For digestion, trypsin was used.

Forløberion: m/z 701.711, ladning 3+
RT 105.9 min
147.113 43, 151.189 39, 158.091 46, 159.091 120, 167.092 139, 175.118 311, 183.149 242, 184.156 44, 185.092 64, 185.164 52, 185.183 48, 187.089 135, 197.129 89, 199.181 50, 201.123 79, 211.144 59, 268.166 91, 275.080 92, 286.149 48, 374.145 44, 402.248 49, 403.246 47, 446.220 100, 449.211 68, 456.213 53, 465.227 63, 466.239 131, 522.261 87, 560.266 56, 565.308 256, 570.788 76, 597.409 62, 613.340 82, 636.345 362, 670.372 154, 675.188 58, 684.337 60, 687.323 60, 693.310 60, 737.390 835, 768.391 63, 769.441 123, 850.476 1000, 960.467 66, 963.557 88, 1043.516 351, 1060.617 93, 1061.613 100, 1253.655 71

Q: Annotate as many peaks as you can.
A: y1 (175.118) | y3 (466.239) | y4 (565.308) | y5 (636.345) | y6 (737.390) | y7 (850.476) | y8 (963.557) | y9 (1060.617) | b6 (670.372) | b7 (769.441) | b9 (1043.516) | b9++ (522.261) | b10++ (570.788) | b11 (1253.655) | y1-NH3 (158.091) | y2-NH3 (286.149) | y3-NH3 (449.211) | internal-PI-CO (183.149) | internal-PI (211.144) | internal-C[Carbamidomethyl]N (275.080) | y9 M+1 (1061.613)

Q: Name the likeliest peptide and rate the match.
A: LKEVEAVC[Carbamidomethyl]NPIITAVYQR
Certainty: 0.99

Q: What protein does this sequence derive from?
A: Heat shock 70 kDa protein BIP1 (BIP1, Q9LKR3), residues 628 to 645; number of other genes with the same peptide: 4.